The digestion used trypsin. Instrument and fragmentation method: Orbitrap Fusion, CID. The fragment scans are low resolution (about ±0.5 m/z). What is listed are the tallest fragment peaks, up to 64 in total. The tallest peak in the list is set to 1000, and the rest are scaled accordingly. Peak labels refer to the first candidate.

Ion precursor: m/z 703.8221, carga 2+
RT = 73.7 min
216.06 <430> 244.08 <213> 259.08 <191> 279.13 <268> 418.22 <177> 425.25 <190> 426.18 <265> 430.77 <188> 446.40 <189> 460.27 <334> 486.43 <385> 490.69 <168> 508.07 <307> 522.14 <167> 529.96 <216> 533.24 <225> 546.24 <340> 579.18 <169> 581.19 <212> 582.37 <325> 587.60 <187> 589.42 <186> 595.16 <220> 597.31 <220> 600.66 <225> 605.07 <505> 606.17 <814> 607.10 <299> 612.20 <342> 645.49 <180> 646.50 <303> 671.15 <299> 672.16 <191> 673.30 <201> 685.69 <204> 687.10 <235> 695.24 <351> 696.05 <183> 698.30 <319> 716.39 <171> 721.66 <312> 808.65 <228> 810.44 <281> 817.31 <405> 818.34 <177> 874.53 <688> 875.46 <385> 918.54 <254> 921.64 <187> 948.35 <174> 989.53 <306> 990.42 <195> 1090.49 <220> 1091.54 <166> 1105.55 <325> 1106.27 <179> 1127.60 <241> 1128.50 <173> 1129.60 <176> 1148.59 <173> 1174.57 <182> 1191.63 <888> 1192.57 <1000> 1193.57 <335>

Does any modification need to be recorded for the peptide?
Yes. Present: oxidation on M9.

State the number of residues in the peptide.
It contains 12 residues.

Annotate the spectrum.
460.27 y3, 817.31 y6, 874.53 y7, 989.53 y8, 1191.63 y10, 216.06 b2, 418.22 b4, 533.24 b5, 687.10 b7, 589.42 y4-H2O, 1174.57 y10-NH3, 695.24 p-H2O^2, 818.34 y6 M+1, 875.46 y7 M+1, 990.42 y8 M+1

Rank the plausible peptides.
SQSDDGPIM(ox)WVR, 99%

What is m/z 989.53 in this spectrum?
That's y8 at m/z 989.53, in other words the last 8 residues (DGPIMWVR), charge 1+.

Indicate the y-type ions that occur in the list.
y3, y6, y7, y8 and y10.

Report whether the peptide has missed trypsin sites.
No.

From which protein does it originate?
Lysine-specific demethylase 9 (RSBN1, Q5VWQ0), residues 522 to 533.